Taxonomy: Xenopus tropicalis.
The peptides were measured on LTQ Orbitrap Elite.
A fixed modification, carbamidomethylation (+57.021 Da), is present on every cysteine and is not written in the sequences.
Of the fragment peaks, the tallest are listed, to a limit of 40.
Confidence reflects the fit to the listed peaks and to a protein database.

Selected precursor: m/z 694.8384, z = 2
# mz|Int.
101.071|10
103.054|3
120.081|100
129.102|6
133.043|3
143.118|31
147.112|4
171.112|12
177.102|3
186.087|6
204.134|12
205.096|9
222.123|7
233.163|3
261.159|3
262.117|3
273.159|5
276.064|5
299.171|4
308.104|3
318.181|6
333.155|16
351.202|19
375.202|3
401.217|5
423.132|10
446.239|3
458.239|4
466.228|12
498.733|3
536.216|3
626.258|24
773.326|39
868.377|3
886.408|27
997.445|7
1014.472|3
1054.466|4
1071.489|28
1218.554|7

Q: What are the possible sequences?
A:
#1 GLFGQLFCDFGK (prob. 99%)

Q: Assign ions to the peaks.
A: 101.071 is imm. Q | 120.081 is imm. F | 129.102 is y1-H2O+ | 133.043 is imm. C(cam) | 143.118 is a2+ | 147.112 is y1+ | 171.112 is b2+ | 177.102 is internal-FG-CO | 186.087 is internal-GQ | 204.134 is y2+ | 205.096 is internal-FG | 233.163 is internal-LF-CO | 261.159 is internal-LF | 276.064 is internal-CD | 299.171 is internal-GQL | 308.104 is internal-FC | 318.181 is b3+ | 333.155 is internal-FGQ | 351.202 is y3+ | 375.202 is b4+ | 423.132 is internal-FCD | 446.239 is internal-LFGQ | 466.228 is y4+ | 498.733 is y8-H2O++ | 536.216 is internal-LFCD | 626.258 is y5+ | 773.326 is y6+ | 886.408 is y7+ | 997.445 is y8-NH3+ | 1014.472 is y8+ | 1054.466 is y9-NH3+ | 1071.489 is y9+ | 1218.554 is y10+